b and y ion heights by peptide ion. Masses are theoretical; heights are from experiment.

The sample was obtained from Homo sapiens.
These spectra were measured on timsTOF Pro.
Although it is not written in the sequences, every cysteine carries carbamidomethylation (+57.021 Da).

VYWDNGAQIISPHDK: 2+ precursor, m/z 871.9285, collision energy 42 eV
1294.639;792 [y12+],
1179.612;999 [y11+],
1160.573;371 [b10+],
1065.569;407 [y10+],
1008.547;571 [y9+],
937.510;792 [y8+],
934.405;464 [b8+],
809.452;606 [y7+],
696.367;692 [y6+],
678.288;614 [b5+],
583.283;521 [y5+],
564.245;820 [b4+],
496.251;478 [y4+],
449.218;778 [b3+]

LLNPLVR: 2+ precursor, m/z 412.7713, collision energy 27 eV
711.451;137 [y6+],
598.367;387 [y5+],
484.324;714 [y4+],
387.271;636 [y3+],
274.187;999 [y2+]

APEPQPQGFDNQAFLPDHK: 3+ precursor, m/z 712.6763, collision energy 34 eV
1067.479;139 [b10+],
984.466;179 [y17++],
952.452;739 [b9+],
919.945;375 [y16++],
827.441;456 [y7+],
807.389;421 [y14++],
805.384;514 [b8+],
756.404;664 [y6+],
748.362;352 [b7+],
609.336;537 [y5+],
523.251;681 [b5+],
496.251;248 [y4+],
399.199;999 [y3+]

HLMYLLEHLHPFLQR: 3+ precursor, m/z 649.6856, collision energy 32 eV
1150.608;85 [b9+],
1037.524;390 [b8+],
910.526;991 [y7+],
905.495;533 [y14++],
900.465;423 [b7+],
848.953;415 [y13++],
797.442;390 [y6+],
783.433;999 [y12++],
692.863;838 [b11++],
660.383;550 [y5+],
658.338;491 [b5+],
645.359;85 [y10++],
644.337;830 [b10++],
563.330;889 [y4+],
545.254;719 [b4+],
416.262;652 [y3+],
399.224;483 [y6++]

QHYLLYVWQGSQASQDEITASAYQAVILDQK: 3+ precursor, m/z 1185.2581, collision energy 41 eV
1582.788;473 [b28++],
1526.246;480 [b27++],
1235.663;488 [y11+],
1162.074;801 [y22++],
1160.056;618 [b20++],
1103.567;755 [b8+],
1077.594;252 [y9+],
1074.013;801 [b18++],
917.488;206 [b7+],
914.531;656 [y8+],
818.420;846 [b6+],
786.472;549 [y7+],
655.356;785 [b5+],
616.366;458 [y5+],
542.272;511 [b4+],
503.282;999 [y4+]

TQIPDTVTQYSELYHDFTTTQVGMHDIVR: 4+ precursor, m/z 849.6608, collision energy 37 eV
1357.689;413 [y12+],
1321.121;347 [y22++],
1270.597;461 [y21++],
1256.642;335 [y11+],
1206.568;586 [y20++],
1125.036;490 [y19++],
1054.546;174 [y9+],
1016.999;718 [y17++],
984.500;239 [b9+],
960.457;515 [y16++],
926.488;849 [y8+],
878.925;999 [y15++],
827.419;640 [y7+],
810.396;784 [y14++],
755.393;419 [b7+],
679.348;592 [y12++],
639.357;479 [y5+],
502.298;772 [y4+],
414.213;335 [y7++],
387.271;413 [y3+],
343.198;532 [b3+],
230.114;832 [b2+]

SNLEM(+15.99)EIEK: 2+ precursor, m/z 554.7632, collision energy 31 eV
907.444;335 [y7+],
833.371;452 [b7+],
794.360;553 [y6+],
665.317;262 [y5+],
518.282;999 [y4+],
389.239;541 [y3+],
315.166;703 [b3+],
276.155;524 [y2+]

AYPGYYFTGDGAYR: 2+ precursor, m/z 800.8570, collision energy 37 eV
1366.606;410 [y12+],
1269.553;453 [y11+],
1049.469;627 [y9+],
1020.446;379 [b9+],
886.405;906 [y8+],
862.377;379 [b7+],
739.337;999 [y7+],
715.309;559 [b6+],
638.289;639 [y6+],
581.268;490 [y5+],
552.245;509 [b5+],
466.241;416 [y4+],
338.182;794 [y2+]

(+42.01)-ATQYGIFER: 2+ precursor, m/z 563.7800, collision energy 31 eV
912.457;238 [y7+],
676.330;243 [b6+],
564.314;153 [y4+],
563.246;304 [b5+],
451.230;999 [y3+],
343.161;382 [b3+],
304.162;304 [y2+]

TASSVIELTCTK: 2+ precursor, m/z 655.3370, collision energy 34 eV
1137.582;604 [y10+],
1050.550;359 [y9+],
963.518;437 [y8+],
864.450;287 [y7+],
801.435;185 [b8+],
751.365;724 [y6+],
688.351;557 [b7+],
622.323;999 [y5+],
509.239;963 [y4+],
446.225;502 [b5+],
408.191;586 [y3+]

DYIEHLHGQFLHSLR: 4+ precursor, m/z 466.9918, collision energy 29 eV
1240.575;112 [b10+],
1207.669;39 [y10+],
1094.585;133 [y9+],
965.448;155 [b8+],
957.526;541 [y8+],
900.505;312 [y7+],
793.931;136 [y13++],
772.446;125 [y6+],
771.367;146 [b6+],
737.389;181 [y12++],
672.868;177 [y11++],
658.283;110 [b5+],
625.378;407 [y5+],
604.338;196 [y10++],
547.796;226 [y9++],
512.294;999 [y4+],
479.267;323 [y8++],
386.727;222 [y6++],
375.235;288 [y3+],
288.203;373 [y2+],
279.098;332 [b2+]

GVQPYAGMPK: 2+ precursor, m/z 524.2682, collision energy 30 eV
891.439;369 [y8+],
763.381;999 [y7+],
666.328;465 [y6+],
503.265;702 [y5+],
432.228;269 [y4+]